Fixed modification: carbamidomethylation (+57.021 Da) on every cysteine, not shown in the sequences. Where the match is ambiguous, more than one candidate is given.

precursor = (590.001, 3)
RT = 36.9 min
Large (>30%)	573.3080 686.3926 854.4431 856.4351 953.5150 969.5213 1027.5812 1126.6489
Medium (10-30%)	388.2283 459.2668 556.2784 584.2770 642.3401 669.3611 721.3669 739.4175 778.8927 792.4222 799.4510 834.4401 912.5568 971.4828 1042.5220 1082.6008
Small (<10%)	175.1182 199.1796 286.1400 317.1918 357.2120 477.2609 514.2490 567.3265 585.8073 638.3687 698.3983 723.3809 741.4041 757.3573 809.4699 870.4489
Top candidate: VADVEKVDLIINAAAAR - very high, 99%
Modifications: none
Theoretical neutral mass: 1766.9890 Da
Matched intensity: 63%
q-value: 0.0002
Protein match: Alcohol dehydrogenase-like C-terminal domain-containing protein (PPAR00522_LOCUS15429, A0A7S0V6N0)
Position in protein: 46-62
Order not fixed by the main ion series: V1-A2, V4-E5
Matched peaks: y1 175.1182; y3 317.1918; y4 388.2283; y5 459.2668; y6 573.3080; y7 686.3926; y9 912.5568; y10 1027.5812; y11 1126.6489; y15(2+) 799.4510; b3 286.1400; b5 514.2490; b6 642.3401; b7 741.4041; b8 856.4351; b9 969.5213; b10 1082.6008; y6-NH3 556.2784; y7-NH3 669.3611; internal VEK 357.2120

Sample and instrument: Derived from Polytomella sp. SAG 198.80. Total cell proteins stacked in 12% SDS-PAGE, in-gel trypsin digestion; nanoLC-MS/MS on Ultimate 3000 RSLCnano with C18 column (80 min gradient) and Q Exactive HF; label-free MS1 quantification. Enzymatic digestion was performed using trypsin. Tandem mass spectra were obtained on Q Exactive HF.